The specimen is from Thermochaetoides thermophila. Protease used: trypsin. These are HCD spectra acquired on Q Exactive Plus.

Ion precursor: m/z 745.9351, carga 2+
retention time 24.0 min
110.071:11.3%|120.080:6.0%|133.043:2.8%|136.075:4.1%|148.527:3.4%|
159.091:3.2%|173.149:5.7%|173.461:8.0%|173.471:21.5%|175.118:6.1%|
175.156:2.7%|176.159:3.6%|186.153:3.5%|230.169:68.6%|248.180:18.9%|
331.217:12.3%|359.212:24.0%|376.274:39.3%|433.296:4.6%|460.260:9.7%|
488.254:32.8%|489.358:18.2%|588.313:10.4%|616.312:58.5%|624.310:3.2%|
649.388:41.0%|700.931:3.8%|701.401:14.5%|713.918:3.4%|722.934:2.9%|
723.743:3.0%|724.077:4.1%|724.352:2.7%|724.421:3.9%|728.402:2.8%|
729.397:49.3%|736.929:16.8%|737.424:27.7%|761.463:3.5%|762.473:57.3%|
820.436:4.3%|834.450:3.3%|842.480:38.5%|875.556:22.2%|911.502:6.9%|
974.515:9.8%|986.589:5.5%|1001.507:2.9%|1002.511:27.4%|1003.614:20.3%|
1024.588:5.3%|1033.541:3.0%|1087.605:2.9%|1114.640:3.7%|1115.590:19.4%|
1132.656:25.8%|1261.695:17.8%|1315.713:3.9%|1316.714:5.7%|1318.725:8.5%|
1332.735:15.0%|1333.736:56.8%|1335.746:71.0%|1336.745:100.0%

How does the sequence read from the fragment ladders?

Precursor m/z 745.9351 at 2+ works out to 1489.856 Da neutral mass.

The y-ion series, read from the C-terminus, with a start of 19.018 (water plus a proton):
y1 376.274: +357.256 = K(+229.16)
y2 489.358: +113.084 = L/I
y3 649.388: +160.030 = C(+57.02)
y4 762.473: +113.085 = L/I
y5 875.556: +113.083 = L/I
y6 1003.614: +128.058 = Q
y7 1132.656: +129.042 = E
Last y ion to MH+: 358.21 = E with the terminal +229.16

b ladder as read from the N-terminus, with a proton (1.007) as the base:
b1 359.212: +358.205 = E with the terminal +229.16
b2 488.254: +129.042 = E
b3 616.312: +128.058 = Q
b4 729.397: +113.085 = L/I
b5 842.480: +113.083 = L/I
b6 1002.511: +160.031 = C(+57.02)
b7 1115.590: +113.079 = L/I
From the end of the b ladder to the whole peptide (MH+, less water): 357.26 = K(+229.16)

Peptide match (+229.16)-EEQILC(+57.02)LK(+229.16); calc. mass 1489.858 Da. The steps do not tell L from I, so the letters chosen there are not shown by the ladders.

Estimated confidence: near certain
Assigned peaks:
133.043,imm(C(cam))
230.169,intact tag
331.217,a1
359.212,b1
376.274,y1
460.260,a2
488.254,b2
489.358,y2
588.313,a3
616.312,b3
649.388,y3
701.401,a4
729.397,b4
736.929,precursor-18^2+
737.424,precursor-17^2+
762.473,y4
842.480,b5
875.556,y5
974.515,a6
986.589,y6-17
1002.511,b6
1003.614,y6
1087.605,a7
1114.640,y7-18
1115.590,b7
1132.656,y7